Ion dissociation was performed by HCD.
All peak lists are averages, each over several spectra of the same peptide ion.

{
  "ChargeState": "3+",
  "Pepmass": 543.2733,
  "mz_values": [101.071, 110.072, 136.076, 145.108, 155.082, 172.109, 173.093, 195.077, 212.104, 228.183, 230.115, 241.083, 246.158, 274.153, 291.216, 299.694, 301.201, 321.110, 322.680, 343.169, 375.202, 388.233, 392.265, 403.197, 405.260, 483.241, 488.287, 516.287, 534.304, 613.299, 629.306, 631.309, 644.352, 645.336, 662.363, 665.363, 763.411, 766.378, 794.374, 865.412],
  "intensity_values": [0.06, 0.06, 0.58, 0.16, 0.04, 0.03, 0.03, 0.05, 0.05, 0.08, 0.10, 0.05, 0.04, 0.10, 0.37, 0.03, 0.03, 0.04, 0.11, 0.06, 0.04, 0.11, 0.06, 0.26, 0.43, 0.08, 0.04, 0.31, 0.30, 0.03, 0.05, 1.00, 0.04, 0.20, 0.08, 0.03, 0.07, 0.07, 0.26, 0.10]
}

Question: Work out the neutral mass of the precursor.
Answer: That works out to 1626.798 Da: (m/z − 1.00728) × 3.

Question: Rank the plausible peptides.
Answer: (+144.10)-EEIDYATQENK(+144.10)
Posterior probability: 99%

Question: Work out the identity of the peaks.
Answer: {"631.31": "b(4)", "136.08": "Imm-Y", "405.26": "y(2)", "291.22": "y(1)", "516.29": "b(3)", "534.30": "y(3)", "794.37": "b(5)", "403.20": "b(2)", "645.34": "y(4)-NH3", "145.11": "intact tag", "322.68": "y(4)-H2O++", "388.23": "y(2)-NH3", "274.15": "b(1)", "865.41": "b(6)", "230.12": "int(TQ)", "662.36": "y(4)", "766.38": "a(5)", "763.41": "y(5)", "101.07": "Imm-Q", "212.10": "int(TQ-H2O)", "246.16": "a(1)", "644.35": "y(4)-H2O", "375.20": "a(2)", "155.08": "int(AT-H2O)", "488.29": "a(3)", "173.09": "int(AT)"}

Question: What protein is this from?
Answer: Glideosome-associated protein 45 (GAP45, Q8I5I8), residues 78 to 88.

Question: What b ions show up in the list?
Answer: b1, b2, b3, b4, b5 and b6.

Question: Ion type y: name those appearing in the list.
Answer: y1, y2, y3, y4 and y5.

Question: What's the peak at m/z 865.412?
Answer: The ion b(6) accounts for m/z 865.412: the first 6 residues (EEIDYA), charge 1+.